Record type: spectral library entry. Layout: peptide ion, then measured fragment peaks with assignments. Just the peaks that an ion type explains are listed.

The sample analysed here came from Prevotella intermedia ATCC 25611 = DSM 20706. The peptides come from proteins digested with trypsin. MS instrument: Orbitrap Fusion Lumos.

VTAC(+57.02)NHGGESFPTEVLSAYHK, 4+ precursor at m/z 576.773
110.071	31	imm. H
120.080	76	imm. F
129.102	90	y1-H2O
130.086	25	y1-NH3
136.076	83	imm. Y
147.113	51	y1
173.128	100	a2
183.113	22	b2-H2O
201.124	56	b2
244.093	28	int. GGE
266.160	27	y2-H2O
284.172	44	y2
310.140	38	int. PTE-H2O
328.151	29	int. PTE
431.229	29	y11+++
447.234	22	y3
571.738	21	b11-H2O++
572.804	57	y10++
605.306	94	y5
670.791	22	b13-H2O++
718.389	100	y6
817.462	56	y7
946.503	43	y8
1047.552	52	y9
1142.469	25	b11-H2O
1144.604	51	y10
1160.479	47	b11
Confidence: very high

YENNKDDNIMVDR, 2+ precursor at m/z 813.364
136.075	48	imm. Y
175.119	51	y1
201.098	6	int. NN-CO
229.093	9	int. NN
243.145	6	int. NK
265.118	40	a2
273.119	7	y2-NH3
290.146	22	y2
293.113	36	b2
345.105	6	int. DDN
357.187	3	int. NNK
389.214	23	y3
407.156	13	b3
520.254	47	y4
521.198	4	b4
553.268	7	y9++
553.770	9	y9++ isotope
610.289	7	y10++
632.267	5	b5-NH3
633.338	14	y5
658.798	17	y11-NH3++
667.311	20	y11++
667.812	20	y11++ isotope
722.827	8	y12-H2O++
723.323	11	y12-NH3++
730.352	4	y6-NH3
731.832	9	y12++
732.334	11	y12++ isotope
747.295	6	b6-NH3
747.380	45	y6
764.319	4	b6
804.852	27	prec-NH3++
862.407	47	y7
879.347	4	b7
960.413	6	y8-NH3
977.433	100	y8
993.388	5	b8
1105.526	31	y9
1202.543	6	y10-NH3
1219.570	18	y10
1316.585	9	y11-NH3
1317.591	9	y11-NH3 isotope
1333.611	15	y11
1334.613	18	y11 isotope
Confidence: very high

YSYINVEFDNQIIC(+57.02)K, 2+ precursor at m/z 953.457
129.102	4	y1-H2O
136.075	100	imm. Y
147.113	7	y1
186.123	4	int. NV-CO
214.118	8	int. NV
223.108	13	a2
228.134	15	int. IN
233.092	16	b2-H2O
243.109	4	int. NQ
249.160	21	int. YI-CO
251.102	28	b2
274.121	5	int. IC(+57.02)
277.155	8	int. YI
307.143	45	y2
327.202	5	int. INV
343.161	5	int. NVE
356.194	6	int. NQI
358.134	6	int. DNQ
386.170	4	a3
391.197	8	int. YIN
396.155	61	b3-H2O
414.166	17	b3
420.227	31	y3
471.220	5	int. DNQI
478.229	4	int. SYIN
499.255	8	a4
505.206	8	int. FDNQ
527.250	4	b4
533.312	18	y4
624.265	6	b5-NH3
661.368	5	y5
740.361	6	b6
775.411	17	y6
890.440	14	y7
1037.508	34	y8
1148.534	5	y9-H2O
1166.549	52	y9
1265.620	23	y10
1362.639	6	y11-NH3
1379.660	45	y11
1492.747	8	y12
Confidence: very high